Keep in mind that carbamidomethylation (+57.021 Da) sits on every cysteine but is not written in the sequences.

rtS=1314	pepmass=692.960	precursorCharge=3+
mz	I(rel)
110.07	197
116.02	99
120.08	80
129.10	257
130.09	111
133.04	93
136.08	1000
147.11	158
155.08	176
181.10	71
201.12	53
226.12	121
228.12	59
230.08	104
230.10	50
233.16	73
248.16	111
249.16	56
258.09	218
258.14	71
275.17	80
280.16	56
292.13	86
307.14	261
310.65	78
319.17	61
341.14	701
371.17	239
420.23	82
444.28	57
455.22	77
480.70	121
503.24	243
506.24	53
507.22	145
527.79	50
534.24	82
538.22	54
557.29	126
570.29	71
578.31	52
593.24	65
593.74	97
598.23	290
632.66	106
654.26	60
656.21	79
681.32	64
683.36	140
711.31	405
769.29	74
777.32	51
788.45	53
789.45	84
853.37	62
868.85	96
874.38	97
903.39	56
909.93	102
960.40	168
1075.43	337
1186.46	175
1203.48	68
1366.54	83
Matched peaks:
- 136.08: imm Y
- 341.14: b4
- 711.31: b7
- 1075.43: y9
- 598.23: b6
- 307.14: y2
- 129.10: y1-H2O
- 371.17: internal PCL
- 258.09: internal PC
- 110.07: imm H
- 155.08: b2
- 1186.46: y10-NH3
- 960.40: y8
- 147.11: y1
- 557.29: y4
- 480.70: y8 2+
- 226.12: b3
- 130.09: y1-NH3
- 230.08: internal N(+0.98)GG
- 874.38: b8
- 593.74: y10-NH3 2+
- 868.85: y14 2+
- 133.04: imm C(cam)
- 292.13: internal YQ
- 1366.54: y11
- 420.23: y3
- 534.24: internal PCLY
- 1203.48: y10
- 593.24: y10-H2O 2+
- 903.39: y7
- 538.22: y9 2+
- 777.32: internal PCLYQN(+0.98)
- 230.10: internal PC-CO
Peptide candidates:
1) PGADPCLYQN(+0.98)GGCEHICK: confident, 99%
Modified residues: deamidation on N10; Molecular formula: C85H129N25O30S3; Source protein: Pro-epidermal growth factor (EGF, P01133); Position in protein: 740-757; Measured neutral mass: 2075.858 Da

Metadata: Sampled organism(s): Homo sapiens. Dissociation method: HCD.